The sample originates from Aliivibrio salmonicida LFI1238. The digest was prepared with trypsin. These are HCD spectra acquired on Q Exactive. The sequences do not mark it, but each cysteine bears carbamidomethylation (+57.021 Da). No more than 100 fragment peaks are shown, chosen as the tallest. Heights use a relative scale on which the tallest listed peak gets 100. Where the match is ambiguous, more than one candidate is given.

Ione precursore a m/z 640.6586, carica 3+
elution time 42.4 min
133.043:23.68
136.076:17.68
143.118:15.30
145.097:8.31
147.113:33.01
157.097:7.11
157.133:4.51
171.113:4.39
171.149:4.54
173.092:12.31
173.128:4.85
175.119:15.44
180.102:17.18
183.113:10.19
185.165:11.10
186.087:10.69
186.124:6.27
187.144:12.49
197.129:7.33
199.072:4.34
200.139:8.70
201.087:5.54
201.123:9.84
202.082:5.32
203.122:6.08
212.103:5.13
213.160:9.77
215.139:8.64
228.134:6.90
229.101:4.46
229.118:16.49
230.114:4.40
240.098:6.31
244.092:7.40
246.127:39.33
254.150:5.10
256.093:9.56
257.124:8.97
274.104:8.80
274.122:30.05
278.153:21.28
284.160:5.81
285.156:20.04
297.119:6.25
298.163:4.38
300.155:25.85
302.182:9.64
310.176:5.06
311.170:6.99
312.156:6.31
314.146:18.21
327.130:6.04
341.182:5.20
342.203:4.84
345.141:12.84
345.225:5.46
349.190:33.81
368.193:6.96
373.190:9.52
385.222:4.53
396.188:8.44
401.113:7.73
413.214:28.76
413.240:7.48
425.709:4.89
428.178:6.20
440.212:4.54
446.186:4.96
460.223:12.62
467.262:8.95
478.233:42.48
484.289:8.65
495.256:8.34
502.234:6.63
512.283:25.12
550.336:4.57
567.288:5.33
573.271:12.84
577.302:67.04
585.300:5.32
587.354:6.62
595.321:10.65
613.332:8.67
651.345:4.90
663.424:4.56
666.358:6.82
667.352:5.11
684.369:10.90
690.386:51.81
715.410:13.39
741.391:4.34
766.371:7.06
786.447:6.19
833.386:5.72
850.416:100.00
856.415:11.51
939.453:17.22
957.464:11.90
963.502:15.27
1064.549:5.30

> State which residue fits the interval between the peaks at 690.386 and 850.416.
Peak-to-peak difference 160.030; matches cysteine (C) with carbamidomethylation, residue mass 160.031.

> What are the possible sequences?
VGQQVTAGDTLCIVEAMK
Posterior probability: 99%

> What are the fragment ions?
133.043 = immonium C(cam), 145.097 = int. TA-CO, 147.113 = y1, 157.097 = b2, 173.092 = int. TA, 173.128 = int. VT-CO, 183.113 = int. VT-H2O, 185.165 = int. IV-CO, 186.087 = int. GQ, 187.144 = int. TL-CO, 197.129 = int. TL-H2O, 200.139 = int. QV-CO, 201.087 = int. EA, 201.123 = int. VT, 212.103 = int. TAG-H2O, 213.160 = int. IV, 215.139 = int. TL, 228.134 = int. QV, 229.118 = int. VE, 230.114 = int. TAG, 244.092 = int. AGD, 246.127 = int. LC-CO, 256.093 = int. GDT-H2O, 257.124 = int. QQ, 274.104 = int. GDT, 274.122 = int. LC, 278.153 = y2, 285.156 = b3, 300.155 = int. VEA, 314.146 = int. GQQ, 342.203 = int. IVE, 345.141 = int. TAGD, 349.190 = y3, 373.190 = int. CIV, 385.222 = a4, 396.188 = b4-NH3, 413.214 = b4, 413.240 = int. IVEA, 425.709 = y7(2+), 460.223 = y4-H2O, 478.233 = y4, 484.289 = a5, 495.256 = b5-NH3, 502.234 = int. CIVE, 512.283 = b5, 577.302 = y5, 595.321 = b6-H2O, 613.332 = b6, 666.358 = b7-H2O, 684.369 = b7, 690.386 = y6, 741.391 = b8, 833.386 = y7-NH3, 850.416 = y7, 856.415 = b9, 939.453 = b10-H2O, 957.464 = b10, 963.502 = y8, 1064.549 = y9